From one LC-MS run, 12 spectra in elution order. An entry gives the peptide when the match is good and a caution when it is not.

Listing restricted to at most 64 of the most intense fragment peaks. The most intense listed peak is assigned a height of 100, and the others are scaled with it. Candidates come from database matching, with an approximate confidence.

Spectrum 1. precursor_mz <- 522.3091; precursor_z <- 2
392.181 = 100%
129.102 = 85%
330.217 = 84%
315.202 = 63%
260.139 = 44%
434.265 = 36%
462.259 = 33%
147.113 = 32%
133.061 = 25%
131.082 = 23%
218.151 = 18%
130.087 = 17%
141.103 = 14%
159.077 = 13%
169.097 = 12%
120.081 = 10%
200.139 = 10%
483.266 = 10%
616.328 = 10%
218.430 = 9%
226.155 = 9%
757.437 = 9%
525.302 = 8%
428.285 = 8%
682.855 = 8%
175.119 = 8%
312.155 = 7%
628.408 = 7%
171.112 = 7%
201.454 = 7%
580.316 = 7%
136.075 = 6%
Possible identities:
1. SAKETVIPAK [0.99]
Elemental formula: C46H82N12O15
Theoretical neutral mass: 1042.6023 Da
Explained intensity: 45%
Interpreted peaks:
  129.102 y1-H2O
  130.087 y1-NH3
  131.082 a2
  147.113 y1
  159.077 b2
  200.139 y2-H2O
  218.151 y2
  315.202 y3
  428.285 y4
  434.265 y8-H2O²⁺
  616.328 b6
  628.408 y6
  757.437 y7

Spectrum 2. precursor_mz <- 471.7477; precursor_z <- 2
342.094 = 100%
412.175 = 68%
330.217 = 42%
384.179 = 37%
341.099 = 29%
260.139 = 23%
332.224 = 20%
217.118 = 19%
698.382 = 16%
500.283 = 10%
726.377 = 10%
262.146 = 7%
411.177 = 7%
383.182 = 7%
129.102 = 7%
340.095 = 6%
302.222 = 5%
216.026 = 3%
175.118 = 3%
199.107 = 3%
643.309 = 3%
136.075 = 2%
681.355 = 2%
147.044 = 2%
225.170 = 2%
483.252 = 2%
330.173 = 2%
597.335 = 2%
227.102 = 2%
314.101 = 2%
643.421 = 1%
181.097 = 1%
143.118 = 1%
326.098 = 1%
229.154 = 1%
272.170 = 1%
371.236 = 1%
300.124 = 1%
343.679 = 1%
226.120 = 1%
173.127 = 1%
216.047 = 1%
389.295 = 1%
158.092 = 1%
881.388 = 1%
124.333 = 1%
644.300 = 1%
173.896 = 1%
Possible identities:
1. RITEPEPT [0.60]
2. none of these [0.40]
Interpreted peaks:
  199.107 y2-H2O
  217.118 y2
  371.236 b3
  483.252 b4-NH3
  500.283 b4
  597.335 b5
  698.382 a6
  726.377 b6

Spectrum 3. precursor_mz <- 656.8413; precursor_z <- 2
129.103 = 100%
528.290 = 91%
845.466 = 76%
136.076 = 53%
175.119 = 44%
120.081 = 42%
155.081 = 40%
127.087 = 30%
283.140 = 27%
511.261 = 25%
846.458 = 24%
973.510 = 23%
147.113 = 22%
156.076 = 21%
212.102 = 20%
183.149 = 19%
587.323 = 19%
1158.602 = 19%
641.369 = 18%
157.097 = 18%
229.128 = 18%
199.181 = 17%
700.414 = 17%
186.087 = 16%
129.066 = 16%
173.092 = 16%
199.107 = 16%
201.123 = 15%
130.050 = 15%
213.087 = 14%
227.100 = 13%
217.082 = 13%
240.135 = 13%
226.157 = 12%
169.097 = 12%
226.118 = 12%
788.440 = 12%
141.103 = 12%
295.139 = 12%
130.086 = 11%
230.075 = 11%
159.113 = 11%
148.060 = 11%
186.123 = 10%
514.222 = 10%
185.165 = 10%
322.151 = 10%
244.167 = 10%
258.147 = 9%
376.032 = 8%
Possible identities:
1. GPGQQGFIPAGQR [0.99]
Elemental formula: C57H89N19O17
Theoretical neutral mass: 1311.6684 Da
Explained intensity: 49%
Interpreted peaks:
  120.081 imm(F)
  127.087 a2
  129.066 AG internal
  141.103 PA-CO internal
  155.081 b2
  169.097 PA internal
  175.119 y1
  186.087 GQ internal
  212.102 b3
  226.118 PAG internal
  283.140 PGQ internal
  322.151 b4-H2O
  511.261 y5-NH3
  528.290 y5
  641.369 y6
  788.440 y7
  845.466 y8
  973.510 y9
  1158.602 y11

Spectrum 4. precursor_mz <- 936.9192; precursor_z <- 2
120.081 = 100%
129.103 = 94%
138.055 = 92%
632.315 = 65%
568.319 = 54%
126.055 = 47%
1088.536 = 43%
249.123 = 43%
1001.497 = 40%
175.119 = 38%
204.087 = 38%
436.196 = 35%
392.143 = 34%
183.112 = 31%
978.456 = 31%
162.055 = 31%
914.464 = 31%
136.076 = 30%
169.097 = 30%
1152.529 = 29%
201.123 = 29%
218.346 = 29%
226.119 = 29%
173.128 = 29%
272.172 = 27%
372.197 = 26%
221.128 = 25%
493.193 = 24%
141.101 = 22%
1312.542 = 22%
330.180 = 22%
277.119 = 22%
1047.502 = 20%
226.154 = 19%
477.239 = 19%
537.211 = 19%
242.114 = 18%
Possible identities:
1. VTFEDESSGTSTPVGM[+15.9949]GR [0.90]
Elemental formula: C76H121N21O32S
Theoretical neutral mass: 1871.8207 Da
Explained intensity: 52%
Interpreted peaks:
  120.081 imm(F)
  173.128 a2
  175.119 y1
  183.112 b2-H2O
  201.123 b2
  330.180 b3-H2O
  372.197 y4-CH4SO
  392.143 FED internal
  436.196 y4
  477.239 b4
  493.193 TFED internal
  568.319 y6-CH4SO
  632.315 y6
  914.464 y10-CH4SO
  978.456 y10
  1001.497 y11-CH4SO
  1047.502 y11-H2O
  1088.536 y12-CH4SO
  1152.529 y12

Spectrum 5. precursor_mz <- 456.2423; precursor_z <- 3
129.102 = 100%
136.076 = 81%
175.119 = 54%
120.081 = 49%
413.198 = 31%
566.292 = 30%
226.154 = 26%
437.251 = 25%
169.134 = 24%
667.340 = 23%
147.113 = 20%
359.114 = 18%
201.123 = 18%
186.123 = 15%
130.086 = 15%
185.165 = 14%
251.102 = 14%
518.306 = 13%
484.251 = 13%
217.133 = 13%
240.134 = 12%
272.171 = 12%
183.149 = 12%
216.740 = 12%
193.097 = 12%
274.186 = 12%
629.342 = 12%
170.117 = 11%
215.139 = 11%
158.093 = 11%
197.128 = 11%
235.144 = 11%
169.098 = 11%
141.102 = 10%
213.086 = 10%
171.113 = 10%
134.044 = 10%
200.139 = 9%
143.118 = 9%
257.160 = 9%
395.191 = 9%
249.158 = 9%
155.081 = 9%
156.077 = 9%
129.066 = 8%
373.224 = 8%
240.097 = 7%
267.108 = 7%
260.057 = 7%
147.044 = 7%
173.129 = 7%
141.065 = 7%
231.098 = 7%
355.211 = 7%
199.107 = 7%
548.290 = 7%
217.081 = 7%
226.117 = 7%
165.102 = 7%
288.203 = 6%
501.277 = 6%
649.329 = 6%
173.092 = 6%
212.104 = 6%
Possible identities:
1. KPFQQATEYVR [0.99]
Elemental formula: C62H95N17O18
Theoretical neutral mass: 1365.7041 Da
Explained intensity: 38%
Interpreted peaks:
  120.081 imm(F)
  136.076 imm(Y)
  158.093 y1-NH3
  175.119 y1
  226.154 b2
  257.160 y2-NH3
  274.186 y2
  355.211 b3-H2O
  373.224 b3
  437.251 y3
  484.251 b4-NH3
  501.277 b4
  566.292 y4
  629.342 b5
  649.329 y5-H2O
  667.340 y5

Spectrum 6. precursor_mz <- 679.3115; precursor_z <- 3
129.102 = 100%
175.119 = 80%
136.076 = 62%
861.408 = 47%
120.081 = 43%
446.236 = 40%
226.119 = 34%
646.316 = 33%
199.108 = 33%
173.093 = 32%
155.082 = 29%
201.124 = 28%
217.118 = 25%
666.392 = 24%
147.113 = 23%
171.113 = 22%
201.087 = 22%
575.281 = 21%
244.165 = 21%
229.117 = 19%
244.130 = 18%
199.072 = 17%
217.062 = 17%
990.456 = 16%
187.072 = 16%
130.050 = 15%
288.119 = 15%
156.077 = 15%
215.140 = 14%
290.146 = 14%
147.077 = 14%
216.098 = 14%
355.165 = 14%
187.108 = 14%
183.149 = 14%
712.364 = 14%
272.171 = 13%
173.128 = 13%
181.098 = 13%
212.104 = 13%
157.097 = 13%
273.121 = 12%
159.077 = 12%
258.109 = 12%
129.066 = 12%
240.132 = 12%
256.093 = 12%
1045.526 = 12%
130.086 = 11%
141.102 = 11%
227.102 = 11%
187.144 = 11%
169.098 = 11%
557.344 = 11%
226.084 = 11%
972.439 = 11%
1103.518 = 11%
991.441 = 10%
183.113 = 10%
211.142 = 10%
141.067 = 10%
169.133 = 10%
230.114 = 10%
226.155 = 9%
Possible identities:
1. ATAESEAASNLESQAEGVDR picked at isotope +1 [0.98]
Elemental formula: C80H131N25O37
Theoretical neutral mass: 2033.9138 Da
Explained intensity: 35%
Interpreted peaks:
  155.082 b2-H2O
  173.093 b2
  175.119 y1
  212.104 AAS-H2O internal
  226.119 b3-H2O
  230.114 AAS internal
  244.130 b3
  258.109 AEG internal
  273.121 y2-NH3
  288.119 AES internal
  290.146 y2
  355.165 b4-H2O
  446.236 y4
  575.281 y5
  646.316 y6
  861.408 y8
  972.439 y9-H2O
  990.456 y9

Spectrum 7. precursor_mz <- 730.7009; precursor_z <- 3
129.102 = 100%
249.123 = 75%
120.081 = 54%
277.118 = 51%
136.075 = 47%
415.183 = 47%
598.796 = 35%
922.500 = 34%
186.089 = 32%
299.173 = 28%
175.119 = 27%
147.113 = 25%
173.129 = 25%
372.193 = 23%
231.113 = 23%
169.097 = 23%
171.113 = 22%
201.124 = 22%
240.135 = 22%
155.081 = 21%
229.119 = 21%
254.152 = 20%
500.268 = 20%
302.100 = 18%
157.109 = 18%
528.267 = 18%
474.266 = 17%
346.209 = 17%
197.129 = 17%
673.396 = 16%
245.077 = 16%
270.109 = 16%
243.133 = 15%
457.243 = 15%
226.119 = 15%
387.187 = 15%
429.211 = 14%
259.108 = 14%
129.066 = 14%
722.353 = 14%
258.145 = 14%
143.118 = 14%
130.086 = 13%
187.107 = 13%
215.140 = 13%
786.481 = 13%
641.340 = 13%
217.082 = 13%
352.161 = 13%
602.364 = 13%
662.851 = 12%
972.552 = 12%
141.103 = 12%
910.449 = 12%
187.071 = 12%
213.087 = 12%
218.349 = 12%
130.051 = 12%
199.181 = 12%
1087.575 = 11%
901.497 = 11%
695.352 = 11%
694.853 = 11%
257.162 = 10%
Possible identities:
1. EFLGQIGGPGM[+15.9949]DADIAKQAQK [0.98]
Elemental formula: C94H152N26O32S
Theoretical neutral mass: 2189.0787 Da
Explained intensity: 48%
Interpreted peaks:
  120.081 imm(F)
  129.102 y1-H2O
  130.086 y1-NH3
  147.113 y1
  249.123 a2
  257.162 y2-H2O
  258.145 y2-NH3
  259.108 b2-H2O
  277.118 b2
  299.173 LGQ internal
  302.100 DAD internal
  346.209 y3
  372.193 b3-H2O
  415.183 DADI internal
  429.211 b4-H2O
  457.243 y4-NH3
  474.266 y4
  602.364 y5
  662.851 y13-CH4SO²⁺
  673.396 y6
  694.853 y13²⁺
  695.352 y13²⁺ 13C
  786.481 y7
  901.497 y8
  972.552 y9
  1087.575 y10

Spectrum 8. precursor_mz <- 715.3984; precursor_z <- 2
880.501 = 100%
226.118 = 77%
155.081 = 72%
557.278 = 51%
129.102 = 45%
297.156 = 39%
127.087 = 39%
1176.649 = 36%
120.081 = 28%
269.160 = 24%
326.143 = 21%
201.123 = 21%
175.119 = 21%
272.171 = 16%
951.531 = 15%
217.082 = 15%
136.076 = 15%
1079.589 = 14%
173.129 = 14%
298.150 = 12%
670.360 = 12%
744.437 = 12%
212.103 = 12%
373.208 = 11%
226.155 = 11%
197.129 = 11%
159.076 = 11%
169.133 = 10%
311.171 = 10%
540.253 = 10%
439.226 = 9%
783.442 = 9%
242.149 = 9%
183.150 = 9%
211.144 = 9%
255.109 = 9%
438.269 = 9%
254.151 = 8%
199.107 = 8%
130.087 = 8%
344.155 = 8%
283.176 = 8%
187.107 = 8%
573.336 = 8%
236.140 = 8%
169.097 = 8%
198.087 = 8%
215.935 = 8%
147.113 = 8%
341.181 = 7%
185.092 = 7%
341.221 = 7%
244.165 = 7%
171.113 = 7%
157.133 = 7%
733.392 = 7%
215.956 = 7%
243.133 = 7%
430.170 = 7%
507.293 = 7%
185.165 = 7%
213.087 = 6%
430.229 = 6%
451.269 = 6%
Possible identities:
1. GPVPGAAPLLPNNGR [0.99]
Elemental formula: C63H104N20O18
Theoretical neutral mass: 1428.7837 Da
Explained intensity: 53%
Interpreted peaks:
  127.087 a2
  155.081 b2
  175.119 y1
  226.118 PGA internal
  226.155 a3
  236.140 b3-H2O
  254.151 b3
  297.156 PGAA internal
  326.143 PNN internal
  438.269 LLPN internal
  507.293 PGAAPL internal
  540.253 y5-NH3
  557.278 y5
  670.360 y6
  783.442 y7
  880.501 y8
  951.531 y9
  1079.589 y11
  1176.649 y12

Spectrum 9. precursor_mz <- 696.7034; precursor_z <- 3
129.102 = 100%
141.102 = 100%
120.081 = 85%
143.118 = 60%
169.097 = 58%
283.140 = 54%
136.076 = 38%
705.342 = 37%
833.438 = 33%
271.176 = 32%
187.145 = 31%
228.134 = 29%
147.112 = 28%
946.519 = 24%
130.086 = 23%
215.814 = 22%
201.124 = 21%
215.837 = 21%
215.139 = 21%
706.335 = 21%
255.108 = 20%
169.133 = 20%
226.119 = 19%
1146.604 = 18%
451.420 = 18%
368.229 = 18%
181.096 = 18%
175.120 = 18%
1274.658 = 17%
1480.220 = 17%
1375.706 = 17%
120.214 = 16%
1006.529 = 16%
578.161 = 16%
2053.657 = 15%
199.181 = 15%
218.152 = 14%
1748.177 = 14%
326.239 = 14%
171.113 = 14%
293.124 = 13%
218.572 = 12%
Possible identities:
1. GIPAGGIFTGAEAIKTEEQAK [0.90]
Elemental formula: C92H150N24O31
Theoretical neutral mass: 2087.0899 Da
Explained intensity: 50%
Interpreted peaks:
  120.081 imm(F)
  129.102 y1-H2O
  130.086 y1-NH3
  143.118 a2
  147.112 y1
  171.113 b2
  201.124 y2-NH3
  218.152 y2
  226.119 PAG internal
  228.134 GGI internal
  283.140 PAGG internal
  705.342 y6
  833.438 y7
  946.519 y8
  1146.604 y10
  1274.658 y12
  1375.706 y13

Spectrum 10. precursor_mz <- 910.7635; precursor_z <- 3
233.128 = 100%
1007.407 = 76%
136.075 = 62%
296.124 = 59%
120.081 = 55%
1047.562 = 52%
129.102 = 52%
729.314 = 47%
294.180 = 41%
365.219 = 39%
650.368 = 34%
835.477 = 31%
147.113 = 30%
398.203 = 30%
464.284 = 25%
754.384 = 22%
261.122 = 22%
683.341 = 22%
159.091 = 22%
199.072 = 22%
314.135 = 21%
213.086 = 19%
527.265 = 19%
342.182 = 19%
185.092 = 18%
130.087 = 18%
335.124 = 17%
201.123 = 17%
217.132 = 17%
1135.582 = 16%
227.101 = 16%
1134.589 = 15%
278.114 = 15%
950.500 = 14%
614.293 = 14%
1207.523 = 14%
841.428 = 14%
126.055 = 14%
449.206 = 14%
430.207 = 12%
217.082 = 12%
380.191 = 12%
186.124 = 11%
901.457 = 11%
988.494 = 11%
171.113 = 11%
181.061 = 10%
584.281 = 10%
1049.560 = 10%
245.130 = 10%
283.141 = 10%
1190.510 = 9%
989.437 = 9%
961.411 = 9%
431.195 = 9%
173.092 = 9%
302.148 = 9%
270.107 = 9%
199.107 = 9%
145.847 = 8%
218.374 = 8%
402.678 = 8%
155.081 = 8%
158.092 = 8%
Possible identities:
1. ESPYPPFGGASDYDLSPDGKWVAFK [0.90]
Elemental formula: C128H176N28O39
Theoretical neutral mass: 2729.2649 Da
Explained intensity: 69%
Interpreted peaks:
  120.081 imm(F)
  129.102 y1-H2O
  130.087 y1-NH3
  136.075 imm(Y)
  147.113 y1
  159.091 imm(W)
  171.113 VA internal
  185.092 SP internal
  186.124 GK internal
  199.072 b2-H2O
  201.123 LS internal
  213.086 PD internal
  217.082 b2
  217.132 PF-CO internal
  233.128 PY-CO internal
  245.130 PF internal
  261.122 PY internal
  270.107 PDG internal
  294.180 y2
  296.124 b3-H2O
  302.148 PFG internal
  314.135 b3
  342.182 PPF internal
  365.219 y3
  398.203 PDGK internal
  430.207 PFGGA internal
  464.284 y4
  527.265 PPFGGA internal
  584.281 PDGKW internal
  650.368 y5
  754.384 y13-H2O²⁺
  835.477 y7
  950.500 y8
  1047.562 y9
  1134.589 y10

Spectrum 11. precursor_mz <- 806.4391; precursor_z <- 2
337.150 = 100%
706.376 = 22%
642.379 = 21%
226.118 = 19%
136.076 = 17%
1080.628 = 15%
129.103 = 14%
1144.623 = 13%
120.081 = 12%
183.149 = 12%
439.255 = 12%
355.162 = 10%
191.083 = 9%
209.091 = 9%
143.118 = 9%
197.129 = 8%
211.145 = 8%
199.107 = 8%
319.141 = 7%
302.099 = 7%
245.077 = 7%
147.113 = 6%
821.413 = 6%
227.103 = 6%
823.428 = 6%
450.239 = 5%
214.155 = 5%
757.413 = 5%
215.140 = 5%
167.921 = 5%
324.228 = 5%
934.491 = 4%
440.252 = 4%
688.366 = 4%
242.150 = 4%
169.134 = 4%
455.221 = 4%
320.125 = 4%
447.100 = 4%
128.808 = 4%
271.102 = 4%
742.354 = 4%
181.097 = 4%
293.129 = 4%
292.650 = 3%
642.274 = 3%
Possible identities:
1. EPQLPLLDPTM[+15.9949]TIK [0.99]
Elemental formula: C72H122N16O23S
Theoretical neutral mass: 1610.8589 Da
Explained intensity: 72%
Source protein: Hydrophobin (NFIA_099820, A1DBV6)
Interpreted peaks:
  129.103 y1-H2O
  147.113 y1
  183.149 LP-CO internal
  197.129 TI-H2O internal
  199.107 a2
  209.091 b2-H2O
  211.145 LP internal
  214.155 QL-CO internal
  215.140 TI internal
  226.118 PQ internal
  227.103 b2
  242.150 QL internal
  324.228 LPL internal
  337.150 b3-H2O
  355.162 b3
  439.255 PLLD internal
  450.239 b4-H2O
  642.379 y6-CH4SO
  688.366 y6-H2O
  706.376 y6
  757.413 y7-CH4SO
  821.413 y7
  934.491 y8
  1080.628 y10-CH4SO
  1144.623 y10

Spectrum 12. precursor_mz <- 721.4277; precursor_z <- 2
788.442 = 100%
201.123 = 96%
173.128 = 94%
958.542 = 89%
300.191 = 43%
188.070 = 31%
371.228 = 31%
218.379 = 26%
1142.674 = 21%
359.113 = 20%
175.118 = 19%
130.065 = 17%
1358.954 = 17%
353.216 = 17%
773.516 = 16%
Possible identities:
1. TVVAIGLPANAFLR [0.90]
Elemental formula: C67H112N18O17
Theoretical neutral mass: 1440.8453 Da
Explained intensity: 80%
Interpreted peaks:
  173.128 a2
  175.118 y1
  201.123 b2
  300.191 b3
  353.216 b4-H2O
  371.228 b4
  788.442 y7
  958.542 y9
  1142.674 y11

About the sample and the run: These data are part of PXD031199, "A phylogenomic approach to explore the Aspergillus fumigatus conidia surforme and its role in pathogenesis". Protease used: trypsin. Spectra from Q Exactive HF.